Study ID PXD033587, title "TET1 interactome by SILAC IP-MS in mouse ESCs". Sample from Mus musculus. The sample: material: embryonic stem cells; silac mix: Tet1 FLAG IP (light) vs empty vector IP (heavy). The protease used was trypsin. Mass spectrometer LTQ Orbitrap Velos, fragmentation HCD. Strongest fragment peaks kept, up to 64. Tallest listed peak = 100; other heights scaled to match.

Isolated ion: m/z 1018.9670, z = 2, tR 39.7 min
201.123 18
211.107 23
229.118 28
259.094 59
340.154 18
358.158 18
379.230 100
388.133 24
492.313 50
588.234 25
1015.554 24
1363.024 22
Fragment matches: y3 +PEK[+6.0201] = 379.230, y4 +L = 492.313, b2 +EV = 229.118, b3 +E = 358.158, b2-H2O = 211.107, b3-H2O = 340.154, a2 = 201.123, int(EE) = 259.094, int(EEE) = 388.133, int(PEM[+15.9949]VD) = 588.234
Top candidate: EVEEEVENPEM[+15.9949]VDLPEK[+6.0201], probability 85%; none of these, probability 15%
Calculated monoisotopic mass: 2035.9239 Da
Intensity explained: 89%
Backbone bonds with an ion: 4 of 16
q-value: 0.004
From protein: Metastasis-associated protein MTA1 (Mta1, Q8K4B0)
Location: 82-98
Precursor neutral mass: 2035.919 Da
Stretches of unproven order: E1-V2, E4-D13, P15-K17